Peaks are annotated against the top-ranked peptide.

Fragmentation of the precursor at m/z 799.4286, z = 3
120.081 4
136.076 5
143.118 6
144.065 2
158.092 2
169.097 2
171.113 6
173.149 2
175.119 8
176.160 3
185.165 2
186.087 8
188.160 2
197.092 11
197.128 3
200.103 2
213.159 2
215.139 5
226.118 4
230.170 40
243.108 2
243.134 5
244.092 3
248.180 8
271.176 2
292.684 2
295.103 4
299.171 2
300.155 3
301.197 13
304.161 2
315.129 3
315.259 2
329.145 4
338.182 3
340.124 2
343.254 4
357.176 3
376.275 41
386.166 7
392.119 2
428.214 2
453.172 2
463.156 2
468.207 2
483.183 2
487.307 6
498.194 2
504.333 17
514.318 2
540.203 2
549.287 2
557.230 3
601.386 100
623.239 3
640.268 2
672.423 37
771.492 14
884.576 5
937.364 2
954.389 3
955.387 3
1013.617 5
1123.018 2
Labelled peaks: 143.12: internal LG-CO, 144.07: b1, 158.09: internal AN-CO, 169.10: internal AP, 171.11: internal LG, 185.17: internal IV-CO, 186.09: internal AN, 197.09: b2-H2O, 200.10: internal AQ, 213.16: internal IV, 215.14: internal IE-CO, 226.12: internal PQ, 230.17: whole tag, 243.11: internal ANG, 243.13: internal IE, 244.09: internal QD, 292.68: y3-NH3²⁺, 299.17: internal LGAG, 300.16: internal GIE, 301.20: y3²⁺, 315.13: internal AQD, 329.15: b3, 357.18: internal QDL, 376.28: y1, 386.17: b4, 428.21: internal AQDL, 483.18: b5-NH3, 487.31: y2-NH3, 504.33: y2, 540.20: b6-NH3, 557.23: b6, 601.39: y3, 640.27: b7-H2O, 672.42: y4, 771.49: y5, 884.58: y6, 954.39: b10-H2O, 955.39: b10-H2O isotope, 1013.62: y7
Ranked matches: {"[Acetyl]-TANGNGTAQDLGAGIEIVAPQK[TMT6plex]": "99%"}
Modifications: acetylation on the N-terminus and a TMT 6/10/11-plex tag on K22; Calculated monoisotopic mass: 2395.2546 Da; Intensity explained: 83%; Cleavages seen: 11 of 21; Taxon: Drosophila melanogaster; Measured neutral mass: 2395.264 Da; Order taken from the database: A2-N3, N5-G6, T7-I15

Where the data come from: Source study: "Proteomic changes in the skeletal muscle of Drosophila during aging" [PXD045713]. Biological source: Drosophila melanogaster. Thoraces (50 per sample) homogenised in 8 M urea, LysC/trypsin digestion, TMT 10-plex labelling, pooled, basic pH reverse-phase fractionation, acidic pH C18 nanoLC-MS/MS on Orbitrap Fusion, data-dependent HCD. The proteins underwent trypsin digestion. Note that the data were acquired on Orbitrap Fusion with HCD fragmentation.